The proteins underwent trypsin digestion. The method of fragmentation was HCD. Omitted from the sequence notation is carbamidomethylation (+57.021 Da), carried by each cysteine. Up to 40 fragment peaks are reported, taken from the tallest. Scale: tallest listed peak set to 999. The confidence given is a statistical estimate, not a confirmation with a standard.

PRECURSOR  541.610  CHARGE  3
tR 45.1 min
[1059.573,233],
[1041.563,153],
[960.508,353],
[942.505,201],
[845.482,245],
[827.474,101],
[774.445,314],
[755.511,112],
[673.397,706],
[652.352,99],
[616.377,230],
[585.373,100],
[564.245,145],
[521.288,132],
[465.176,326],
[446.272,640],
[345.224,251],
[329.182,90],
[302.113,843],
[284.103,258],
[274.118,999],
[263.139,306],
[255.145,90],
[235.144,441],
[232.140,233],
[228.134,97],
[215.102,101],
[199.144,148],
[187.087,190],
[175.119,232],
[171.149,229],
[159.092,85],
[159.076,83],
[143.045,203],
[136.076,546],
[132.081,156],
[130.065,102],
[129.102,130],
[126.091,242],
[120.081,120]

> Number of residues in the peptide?
Residue count: 14.

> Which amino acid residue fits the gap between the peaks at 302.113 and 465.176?
That is a gap of 163.063, so it matches tyrosine (Y) (residue mass 163.063).

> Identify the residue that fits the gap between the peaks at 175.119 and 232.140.
The peaks are 57.021 apart, matching glycine (G) with residue mass 57.021.

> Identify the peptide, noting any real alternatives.
DWYVVDATGK(+42.01)TLGR (90%)

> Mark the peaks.
y1 = 175.12; y2 = 232.14; y3 = 345.22; y4 = 446.27; y5 = 616.38; y6 = 673.40; y7 = 774.45; y8 = 845.48; y9 = 960.51; y10 = 1059.57; b2 = 302.11; b3 = 465.18; b4 = 564.25; y8-H2O = 827.47; y9-H2O = 942.51; y10-H2O = 1041.56; y10-H2O^2 = 521.29; y12-H2O^2 = 652.35; b2-H2O = 284.10; a2 = 274.12; int(TG) = 159.08; int(VV-CO) = 171.15; int(VV) = 199.14; int(VD) = 215.10; int(GK(+42.01)) = 228.13; int(YV-CO) = 235.14; int(YV) = 263.14; int(TGK(+42.01)) = 329.18; imm. K(ac)-NH3 = 126.09; imm. Y = 136.08; imm. W = 159.09